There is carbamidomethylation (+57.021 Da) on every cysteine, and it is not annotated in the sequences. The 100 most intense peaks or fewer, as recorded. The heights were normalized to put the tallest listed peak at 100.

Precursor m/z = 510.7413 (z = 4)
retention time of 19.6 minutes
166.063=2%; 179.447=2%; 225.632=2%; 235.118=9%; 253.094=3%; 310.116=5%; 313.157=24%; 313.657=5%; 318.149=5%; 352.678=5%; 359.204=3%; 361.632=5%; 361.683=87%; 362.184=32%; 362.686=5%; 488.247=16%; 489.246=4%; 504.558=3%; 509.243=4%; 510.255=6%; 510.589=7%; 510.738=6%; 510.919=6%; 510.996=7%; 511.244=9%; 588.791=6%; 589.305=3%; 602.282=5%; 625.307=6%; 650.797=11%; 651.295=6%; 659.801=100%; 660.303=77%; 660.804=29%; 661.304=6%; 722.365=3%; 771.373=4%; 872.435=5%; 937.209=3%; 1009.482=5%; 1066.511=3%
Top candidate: ARWQ(deam)EVTHGHDPHESPR
Reliability: 0.90
Not ruled out: none in contention
Precursor mass error: +0.2 ppm; Share of listed intensity explained: 87%; Bond coverage: 9 of 16; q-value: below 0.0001
Annotation:
659.801  b11++
361.683  y6++
660.303  b11++ isotope
362.184  y6++ isotope
660.804  b11++ 2nd isotope
313.157  y5++
488.247  y4
650.797  b11-H2O++
235.118  internal PH
661.304  b11++ 3rd isotope
625.307  y5
510.738  precursor++++
651.295  b11-H2O++ isotope
310.116  internal GHD
313.657  y5++ isotope
872.435  b7
352.678  y6-H2O++
1009.482  b8
602.282  b10++
362.686  y6++ 2nd isotope
489.246  y4 isotope
771.373  b6
722.365  y6
1066.511  b9
359.204  y3
253.094  internal HD

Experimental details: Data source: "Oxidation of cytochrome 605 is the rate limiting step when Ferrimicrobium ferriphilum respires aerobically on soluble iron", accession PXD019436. The sample was prepared from Ferrimicrobium acidiphilum DSM 19497. Experimental condition: strain: DSM 19497; material: cells. Digested with trypsin. The instrument was Orbitrap Fusion, and the fragmentation method was HCD.